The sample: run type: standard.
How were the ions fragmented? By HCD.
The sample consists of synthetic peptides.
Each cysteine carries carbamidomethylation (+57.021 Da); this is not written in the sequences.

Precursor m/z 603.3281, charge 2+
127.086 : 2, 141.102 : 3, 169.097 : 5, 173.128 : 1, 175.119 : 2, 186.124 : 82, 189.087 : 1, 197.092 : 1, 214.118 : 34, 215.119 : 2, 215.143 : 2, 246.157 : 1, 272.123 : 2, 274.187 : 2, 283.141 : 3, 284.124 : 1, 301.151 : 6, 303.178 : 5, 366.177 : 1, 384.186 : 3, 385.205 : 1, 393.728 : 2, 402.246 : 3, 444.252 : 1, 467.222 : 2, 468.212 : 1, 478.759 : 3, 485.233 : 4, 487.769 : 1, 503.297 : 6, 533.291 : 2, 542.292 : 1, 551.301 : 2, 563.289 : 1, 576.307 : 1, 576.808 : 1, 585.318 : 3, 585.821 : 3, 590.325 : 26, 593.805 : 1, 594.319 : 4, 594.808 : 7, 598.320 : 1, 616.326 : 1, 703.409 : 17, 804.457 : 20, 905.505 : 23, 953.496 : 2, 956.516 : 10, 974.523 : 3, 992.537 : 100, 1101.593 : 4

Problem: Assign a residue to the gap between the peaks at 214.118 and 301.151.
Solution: Taking the difference yields 87.033, in agreement with serine (S), residue mass 87.032.

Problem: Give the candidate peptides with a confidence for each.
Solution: NVSTTLSTVGAR (0.99)

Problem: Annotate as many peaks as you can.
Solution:
- y1, 175.119
- y2, 246.157
- y3, 303.178
- y4, 402.246
- y5, 503.297
- y6, 590.325
- y7, 703.409
- y8, 804.457
- y9, 905.505
- y10, 992.537
- b2, 214.118
- b3, 301.151
- b6, 616.326
- y8-H2O 2+, 393.728
- y9-H2O 2+, 444.252
- y10-H2O, 974.523
- y10-H2O 2+, 487.769
- b2-NH3, 197.092
- b3-H2O, 283.141
- b3-NH3, 284.124
- b4-H2O, 384.186
- b5-H2O, 485.233
- b6-H2O, 598.320
- a2, 186.124
- parent-H2O 2+, 594.319
- internal-ST, 189.087

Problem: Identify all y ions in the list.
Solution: y1, y2, y3, y4, y5, y6, y7, y8, y9 and y10.

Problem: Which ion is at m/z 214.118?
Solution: For m/z 214.118, the assignment is b2: the first 2 residues (NV), charge 1+.

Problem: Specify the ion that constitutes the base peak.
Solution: The annotation at m/z 992.537 is y10, which stands for the last 10 residues (STTLSTVGAR), charge 1+.

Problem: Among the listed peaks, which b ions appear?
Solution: b2, b3 and b6.